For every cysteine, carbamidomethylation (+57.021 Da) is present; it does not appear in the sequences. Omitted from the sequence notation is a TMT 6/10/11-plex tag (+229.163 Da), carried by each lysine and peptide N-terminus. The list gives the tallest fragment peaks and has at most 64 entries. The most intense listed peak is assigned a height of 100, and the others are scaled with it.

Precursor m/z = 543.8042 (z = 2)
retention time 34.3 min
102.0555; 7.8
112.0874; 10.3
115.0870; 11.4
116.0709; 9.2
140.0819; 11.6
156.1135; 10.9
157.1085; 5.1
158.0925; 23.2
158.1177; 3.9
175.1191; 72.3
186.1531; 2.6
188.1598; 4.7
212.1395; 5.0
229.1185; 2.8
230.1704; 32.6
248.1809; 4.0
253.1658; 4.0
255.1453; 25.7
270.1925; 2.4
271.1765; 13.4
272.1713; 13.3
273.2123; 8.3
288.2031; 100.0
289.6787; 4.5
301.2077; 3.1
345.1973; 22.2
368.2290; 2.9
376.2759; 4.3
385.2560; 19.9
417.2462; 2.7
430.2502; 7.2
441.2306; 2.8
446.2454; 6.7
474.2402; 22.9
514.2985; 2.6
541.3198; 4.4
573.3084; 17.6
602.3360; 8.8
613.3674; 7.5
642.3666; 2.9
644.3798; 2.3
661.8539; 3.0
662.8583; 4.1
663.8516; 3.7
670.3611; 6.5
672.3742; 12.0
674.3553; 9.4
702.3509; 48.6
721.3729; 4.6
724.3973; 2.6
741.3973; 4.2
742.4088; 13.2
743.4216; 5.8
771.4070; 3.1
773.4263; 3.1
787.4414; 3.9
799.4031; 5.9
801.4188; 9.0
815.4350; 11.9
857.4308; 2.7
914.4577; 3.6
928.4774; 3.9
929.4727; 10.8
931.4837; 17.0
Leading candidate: DEVELPR
Assignment confidence: 99%
Monoisotopic mass: 1085.5920 Da; Backbone bonds with an ion: 6 of 6; From protein: Titin (Ttn, A2ASS6); Neutral mass: 1085.594 Da; Residues the ladder does not order: none
Assigned peaks: [(175.1191, "y1"), (272.1713, "y2"), (385.2560, "y3"), (514.2985, "y4"), (613.3674, "y5"), (742.4088, "y6"), (345.1973, "b1"), (474.2402, "b2"), (573.3084, "b3"), (702.3509, "b4"), (815.4350, "b5"), (157.1085, "y1-H2O"), (158.0925, "y1-NH3"), (255.1453, "y2-NH3"), (368.2290, "y3-NH3"), (724.3973, "y6-H2O"), (446.2454, "a2"), (674.3553, "a4"), (787.4414, "a5"), (229.1185, "EV internal"), (102.0555, "imm E"), (112.0874, "imm R-NH3"), (230.1704, "whole tag")]

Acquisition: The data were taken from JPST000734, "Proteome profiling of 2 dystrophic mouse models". Sample species: Mus musculus. The sample: strain: C57BL/6 background; material: tibialis anterior muscle; health: mixed: healthy and Duchenne muscular dystrophy models; time: 16 weeks of age; multiplexed genotypes: wild type, mdx, mdx52 (3 mice each); fraction: IEF fraction 28. The enzyme used for digestion was trypsin. Instrument used: Q Exactive. Fragmentation used: HCD.